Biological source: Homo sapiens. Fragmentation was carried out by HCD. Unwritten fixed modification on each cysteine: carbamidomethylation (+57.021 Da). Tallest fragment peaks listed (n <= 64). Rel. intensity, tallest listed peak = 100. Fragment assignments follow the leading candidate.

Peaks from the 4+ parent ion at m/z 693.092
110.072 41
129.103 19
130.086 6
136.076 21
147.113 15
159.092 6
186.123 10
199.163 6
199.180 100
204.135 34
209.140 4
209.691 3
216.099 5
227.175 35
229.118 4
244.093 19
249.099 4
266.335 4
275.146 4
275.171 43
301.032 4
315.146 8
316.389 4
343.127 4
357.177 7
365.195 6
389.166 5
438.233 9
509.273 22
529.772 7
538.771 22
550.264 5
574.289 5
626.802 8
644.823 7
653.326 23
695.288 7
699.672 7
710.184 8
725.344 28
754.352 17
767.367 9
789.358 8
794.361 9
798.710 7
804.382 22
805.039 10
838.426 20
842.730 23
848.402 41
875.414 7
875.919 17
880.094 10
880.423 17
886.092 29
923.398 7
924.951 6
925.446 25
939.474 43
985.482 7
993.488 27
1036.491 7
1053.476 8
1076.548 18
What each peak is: y1 147.113 | y2 204.135 | y3 275.171 | y4 438.233 | y5 509.273 | y7 725.344 | y8 838.426 | y9 939.474 | y10 1076.548 | y10++ 538.771 | y11++ 574.289 | y13++ 653.326 | y15++ 754.352 | y17++ 875.414 | y18++ 924.951 | y19++ 993.488 | y21+++ 767.367 | y23+++ 848.402 | y24+++ 886.092 | b2 227.175 | y1-H2O 129.103 | y1-NH3 130.086 | y2-H2O 186.123 | y10-H2O++ 529.772 | a2 199.180 | internal-DQ-CO 216.099 | internal-LD 229.118 | internal-DQ 244.093 | internal-QW 315.146 | internal-LDQ 357.177 | internal-QHV 365.195 | imm(H) 110.072 | imm(Y) 136.076 | imm(W) 159.092
Likeliest peptide: ILDQWQHVELSDGTAHTITDAYAGK (99%)
Modified residues: none
Molecular formula: C122H185N33O41
Bond coverage: 18 of 24
Source protein: Ciliary neurotrophic factor receptor subunit alpha (CNTFR, P26992)
Taxon: Homo sapiens